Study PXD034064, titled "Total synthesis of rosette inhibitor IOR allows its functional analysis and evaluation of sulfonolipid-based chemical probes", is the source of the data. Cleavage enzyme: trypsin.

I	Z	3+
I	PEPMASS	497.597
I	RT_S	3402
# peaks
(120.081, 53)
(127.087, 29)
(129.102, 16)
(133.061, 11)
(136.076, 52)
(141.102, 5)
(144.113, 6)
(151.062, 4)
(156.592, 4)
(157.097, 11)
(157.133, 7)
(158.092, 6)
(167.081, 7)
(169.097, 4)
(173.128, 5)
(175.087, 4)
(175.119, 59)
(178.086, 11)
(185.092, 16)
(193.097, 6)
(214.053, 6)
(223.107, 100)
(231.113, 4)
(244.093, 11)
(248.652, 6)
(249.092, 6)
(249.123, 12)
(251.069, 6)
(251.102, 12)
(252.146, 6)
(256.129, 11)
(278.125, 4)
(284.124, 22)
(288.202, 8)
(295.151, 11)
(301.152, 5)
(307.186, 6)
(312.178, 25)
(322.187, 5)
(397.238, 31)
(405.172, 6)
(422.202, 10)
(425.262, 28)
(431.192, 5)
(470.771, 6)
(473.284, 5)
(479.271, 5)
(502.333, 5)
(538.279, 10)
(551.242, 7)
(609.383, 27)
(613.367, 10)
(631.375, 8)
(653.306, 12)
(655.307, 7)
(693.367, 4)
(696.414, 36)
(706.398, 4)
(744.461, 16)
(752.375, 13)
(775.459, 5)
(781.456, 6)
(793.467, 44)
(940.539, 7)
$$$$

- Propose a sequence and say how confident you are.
  SYK(+43.01)EFPSIAIHR 90%

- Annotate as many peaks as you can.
  120.08,imm(F)
136.08,imm(Y)
156.59,y2++
157.10,internal-PS-CO
158.09,y1-NH3
167.08,internal-PS-H2O
175.12,y1
185.09,internal-PS
223.11,a2
248.65,y4++
251.10,b2
295.15,y2-NH3
301.15,internal-K(+43.01)E
312.18,y2
322.19,internal-AIH
397.24,y7++
405.17,b3-NH3
422.20,b3
425.26,y3
470.77,y8++
479.27,y4-NH3
551.24,b4
609.38,y5
693.37,y11-H2O++
696.41,y6
775.46,y7-H2O
793.47,y7
940.54,y8

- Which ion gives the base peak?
  Peak at m/z 223.107, assigned a2: the first 2 residues (SY), charge 1+, minus CO.

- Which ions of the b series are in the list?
  b2, b3 and b4.

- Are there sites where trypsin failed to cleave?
  None present.